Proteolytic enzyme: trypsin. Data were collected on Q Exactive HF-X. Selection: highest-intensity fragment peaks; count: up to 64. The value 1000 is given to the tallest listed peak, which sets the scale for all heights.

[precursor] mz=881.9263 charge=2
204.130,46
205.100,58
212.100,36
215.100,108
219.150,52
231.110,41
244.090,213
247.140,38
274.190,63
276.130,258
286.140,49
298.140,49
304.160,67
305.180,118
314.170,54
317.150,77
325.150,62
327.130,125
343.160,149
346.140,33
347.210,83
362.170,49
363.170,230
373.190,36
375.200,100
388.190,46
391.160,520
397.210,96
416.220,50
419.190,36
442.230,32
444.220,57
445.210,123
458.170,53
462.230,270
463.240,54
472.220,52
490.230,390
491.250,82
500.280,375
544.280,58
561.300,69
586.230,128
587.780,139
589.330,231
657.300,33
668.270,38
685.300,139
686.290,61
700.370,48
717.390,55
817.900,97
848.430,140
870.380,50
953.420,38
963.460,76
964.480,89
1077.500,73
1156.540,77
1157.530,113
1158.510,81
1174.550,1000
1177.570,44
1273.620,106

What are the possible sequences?
1) VDAGFVPNDMQVGQTGK | 99%

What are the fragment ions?
- y3, 305.180
- y6, 589.330
- y7, 717.390
- y8, 848.430
- y9, 963.460
- y10, 1077.500
- y11, 1174.550
- y11^2, 587.780
- y12, 1273.620
- b2, 215.100
- b3, 286.140
- b4, 343.160
- b5, 490.230
- y11-H2O, 1156.540
- y11-NH3, 1157.530
- b4-H2O, 325.150
- b5-H2O, 472.220
- int. PND, 327.130
- int. AGFV, 375.200
- int. DAGF, 391.160
- int. PNDM, 458.170
- int. PNDMQ, 586.230
- int. PNDMQV, 685.300

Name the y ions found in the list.
y3, y6, y7, y8, y9, y10, y11 and y12.

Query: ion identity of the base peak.
m/z 1174.550: y11, the last 11 residues (PNDMQVGQTGK), charge 1+.